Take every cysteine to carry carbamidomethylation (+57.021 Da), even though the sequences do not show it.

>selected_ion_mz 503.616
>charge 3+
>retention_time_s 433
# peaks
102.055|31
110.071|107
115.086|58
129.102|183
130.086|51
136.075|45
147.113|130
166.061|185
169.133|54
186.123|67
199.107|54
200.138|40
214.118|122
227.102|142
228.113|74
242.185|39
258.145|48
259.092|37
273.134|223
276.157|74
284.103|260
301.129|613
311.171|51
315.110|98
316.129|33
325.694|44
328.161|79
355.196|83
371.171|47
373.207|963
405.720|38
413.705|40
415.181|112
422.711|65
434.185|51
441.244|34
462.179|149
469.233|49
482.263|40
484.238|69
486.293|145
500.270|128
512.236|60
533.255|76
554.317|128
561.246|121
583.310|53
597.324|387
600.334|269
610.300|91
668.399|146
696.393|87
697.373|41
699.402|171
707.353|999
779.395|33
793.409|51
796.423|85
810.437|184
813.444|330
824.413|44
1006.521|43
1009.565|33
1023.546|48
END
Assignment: IKEEPVNVNIPEK, probability 0.99
Modifications: none; Calculated mass: 1507.8246 Da; Intensity explained: 53%; Bond coverage: 10 of 12; Observed mass: 1507.826 Da; Order not fixed by the main ion series: I1-K2
Fragment assignments:
mz,ion
147.113,y1 +K
276.157,y2 +E
373.207,y3 +P
486.293,y4 +I
600.334,y5 +N
699.402,y6 +V
813.444,y7 +N
1009.565,y9 +PV
242.185,b2 +IK
500.270,b4 +EE
597.324,b5 +P
696.393,b6 +V
810.437,b7 +N
405.720,b7^2
1023.546,b9 +VN
129.102,y1-H2O
130.086,y1-NH3
258.145,y2-H2O
355.196,y3-H2O
583.310,y5-NH3
796.423,y7-NH3
482.263,b4-H2O
793.409,b7-NH3
1006.521,b9-NH3
668.399,a6
186.123,int VN-CO
199.107,int EP-CO
214.118,int VN
227.102,int EP
259.092,int EE
311.171,int PVN
328.161,int NVN
441.244,int NVNI
484.238,int KEEP
102.055,Imm-E

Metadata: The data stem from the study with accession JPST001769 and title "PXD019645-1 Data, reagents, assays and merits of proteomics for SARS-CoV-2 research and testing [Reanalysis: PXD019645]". The data also served to build spectral libraries for DIA and PRM assays of SARS-CoV-2 proteins. Cell line proteomes, likely fractionated for deep coverage and in part stable isotope labelled; LC-MS/MS on Orbitrap Fusion Lumos; reprocessed with MaxQuant. Protease used: trypsin. Acquisition was done on Orbitrap Fusion Lumos.